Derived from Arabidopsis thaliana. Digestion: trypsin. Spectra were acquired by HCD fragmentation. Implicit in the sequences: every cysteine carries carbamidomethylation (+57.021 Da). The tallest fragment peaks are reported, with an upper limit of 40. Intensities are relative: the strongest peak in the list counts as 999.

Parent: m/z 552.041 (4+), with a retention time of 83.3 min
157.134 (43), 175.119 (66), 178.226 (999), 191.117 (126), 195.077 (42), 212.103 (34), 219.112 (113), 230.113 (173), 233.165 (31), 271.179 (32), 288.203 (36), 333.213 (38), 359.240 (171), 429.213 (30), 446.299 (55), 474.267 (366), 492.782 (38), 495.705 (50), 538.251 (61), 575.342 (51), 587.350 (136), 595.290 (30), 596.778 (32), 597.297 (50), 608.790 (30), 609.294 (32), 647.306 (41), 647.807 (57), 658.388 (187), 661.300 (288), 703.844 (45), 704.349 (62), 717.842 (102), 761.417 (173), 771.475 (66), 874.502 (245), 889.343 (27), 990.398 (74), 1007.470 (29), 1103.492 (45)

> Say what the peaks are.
{"175.119": "y1 +R", "288.203": "y2 +L", "359.240": "y3 +A", "474.267": "y4 +D", "587.350": "y5 +I", "658.388": "y6 +A", "771.475": "y7 +L", "219.112": "b2 +AF", "1007.470": "b9", "596.778": "b11^2 +QG", "661.300": "b12^2 +E", "717.842": "b13^2 +I", "271.179": "y2-NH3", "191.117": "a2"}

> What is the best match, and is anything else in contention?
AFITENHGHQGEILAIDALR (prob. 99%)